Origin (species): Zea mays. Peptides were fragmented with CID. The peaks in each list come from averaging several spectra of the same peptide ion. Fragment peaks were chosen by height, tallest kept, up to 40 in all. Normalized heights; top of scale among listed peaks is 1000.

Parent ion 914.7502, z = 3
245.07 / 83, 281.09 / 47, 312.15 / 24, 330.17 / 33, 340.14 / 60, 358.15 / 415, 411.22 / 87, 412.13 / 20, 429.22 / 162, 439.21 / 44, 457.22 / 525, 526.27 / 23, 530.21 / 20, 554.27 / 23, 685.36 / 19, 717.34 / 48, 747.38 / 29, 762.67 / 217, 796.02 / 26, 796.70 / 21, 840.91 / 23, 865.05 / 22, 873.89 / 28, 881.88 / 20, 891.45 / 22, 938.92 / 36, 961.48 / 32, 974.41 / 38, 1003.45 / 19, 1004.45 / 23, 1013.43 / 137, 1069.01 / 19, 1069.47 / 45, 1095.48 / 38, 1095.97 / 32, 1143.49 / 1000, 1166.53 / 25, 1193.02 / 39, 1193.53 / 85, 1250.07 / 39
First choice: EDLVPYPGDDRWPVEPHNTIMMM
Est. probability: 0.90
Modified residues: none; Formula: C121H180N30O37S3; Theoretical neutral mass: 2741.2288 Da; Explained intensity: 76%; Cleavages seen: 8 of 22
Annotation: 281.09 [y2]; 412.13 [y3]; 974.41 [y8]; 1013.43 [y17²⁺]; 1143.49 [y19²⁺]; 1193.02 [y20²⁺]; 245.07 [b2]; 358.15 [b3]; 457.22 [b4]; 554.27 [b5]; 717.34 [b6]; 340.14 [b3-H2O]; 439.21 [b4-H2O]; 429.22 [a4]; 526.27 [a5]; 530.21 [int(PYPGD)]; 1193.53 [y20²⁺+i]